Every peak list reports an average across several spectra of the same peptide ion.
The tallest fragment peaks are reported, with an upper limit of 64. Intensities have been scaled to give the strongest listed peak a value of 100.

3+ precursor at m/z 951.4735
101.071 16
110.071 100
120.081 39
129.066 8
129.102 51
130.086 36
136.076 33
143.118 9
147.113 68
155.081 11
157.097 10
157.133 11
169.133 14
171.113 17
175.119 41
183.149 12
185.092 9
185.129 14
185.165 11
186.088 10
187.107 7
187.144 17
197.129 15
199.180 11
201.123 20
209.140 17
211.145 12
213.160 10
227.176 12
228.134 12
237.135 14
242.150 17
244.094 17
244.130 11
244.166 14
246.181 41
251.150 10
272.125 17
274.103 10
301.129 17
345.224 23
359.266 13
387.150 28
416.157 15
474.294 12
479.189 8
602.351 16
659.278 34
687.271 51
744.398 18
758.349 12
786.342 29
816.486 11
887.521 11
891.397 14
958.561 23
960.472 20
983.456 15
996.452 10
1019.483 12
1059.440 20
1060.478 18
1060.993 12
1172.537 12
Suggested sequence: DGVDYHVSADLTGQAN[Deamidated]HLAATIGADIVK
Match probability: 98%
PTMs: deamidation on N16 | Formula: C123H194N34O44 | Theoretical neutral mass: 2851.3988 Da | Intensity explained: 74% | Bonds covered: 15 of 27 | Taxon: Escherichia coli | Residues the ladder does not order: D1-V3, Y5-H6, S8-D10, T12-H17, T21-I22, G23-A24
Assigned peaks:
| m/z | ion |
|---|---|
| 101.071 | immonium Q |
| 110.071 | immonium H |
| 129.066 | int. GA |
| 129.102 | y(1)-H2O |
| 130.086 | y(1)-NH3 |
| 136.076 | immonium Y |
| 143.118 | int. IG-CO |
| 147.113 | y(1) |
| 157.097 | int. GV |
| 157.133 | int. LA-CO |
| 171.113 | int. IG |
| 185.129 | int. LA |
| 185.165 | int. IV-CO |
| 186.088 | int. GQ |
| 187.107 | int. VS |
| 209.140 | int. HV-CO |
| 213.160 | int. IV |
| 237.135 | int. HV |
| 242.150 | int. IGA |
| 244.094 | int. GAD |
| 244.130 | a(3) |
| 246.181 | y(2) |
| 251.150 | int. HL |
| 272.125 | b(3) |
| 274.103 | int. SAD |
| 301.129 | int. YH |
| 359.266 | y(3) |
| 387.150 | b(4) |
| 416.157 | int. DYH |
| 474.294 | y(4) |
| 602.351 | y(6) |
| 659.278 | a(6) |
| 687.271 | b(6) |
| 758.349 | a(7) |
| 786.342 | b(7) |
| 816.486 | y(8) |
| 887.521 | y(9) |
| 891.397 | b(17)^2+ |
| 958.561 | y(10) |
| 983.456 | b(19)^2+ |
| 1059.440 | b(10) |
| 1060.478 | b(21)-H2O^2+ |
| 1060.993 | b(21)-NH3^2+ |
| 1172.537 | b(11) |

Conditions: Sample: Escherichia coli. Which fragmentation method? HCD.